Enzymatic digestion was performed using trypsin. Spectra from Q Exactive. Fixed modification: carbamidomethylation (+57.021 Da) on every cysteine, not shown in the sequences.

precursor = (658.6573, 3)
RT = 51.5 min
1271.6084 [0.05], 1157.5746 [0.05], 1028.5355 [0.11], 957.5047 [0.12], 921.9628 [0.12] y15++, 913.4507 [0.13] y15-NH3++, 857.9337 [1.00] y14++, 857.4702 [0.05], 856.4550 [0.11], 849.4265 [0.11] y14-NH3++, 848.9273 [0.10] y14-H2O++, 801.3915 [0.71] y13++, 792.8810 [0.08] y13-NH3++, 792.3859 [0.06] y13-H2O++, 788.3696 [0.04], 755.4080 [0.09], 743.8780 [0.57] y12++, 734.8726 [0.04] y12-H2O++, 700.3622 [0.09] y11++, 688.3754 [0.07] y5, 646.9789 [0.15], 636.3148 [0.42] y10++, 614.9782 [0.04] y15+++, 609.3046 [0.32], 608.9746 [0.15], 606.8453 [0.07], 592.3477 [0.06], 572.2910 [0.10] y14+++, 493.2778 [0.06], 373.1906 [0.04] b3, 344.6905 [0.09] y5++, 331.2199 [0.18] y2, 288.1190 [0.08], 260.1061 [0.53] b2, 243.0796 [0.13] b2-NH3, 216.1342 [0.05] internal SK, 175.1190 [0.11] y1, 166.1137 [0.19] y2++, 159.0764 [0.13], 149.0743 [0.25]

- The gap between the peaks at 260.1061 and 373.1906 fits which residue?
  A residue mass of 113.0841, that of leucine or isoleucine (L/I), matches the observed gap of 113.0845.

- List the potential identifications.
  MQIDSKPEELDELDRR (0.99)
Probably mixed in: SAEATTYVFAGAK (2+, m/z 658.33): 159.0764 (b2) | 288.1190 (b3) | 493.2778 (y5) | 592.3477 (y6) | 755.4080 (y7) | 856.4550 (y8) | 957.5047 (y9) | 1028.5355 (y10)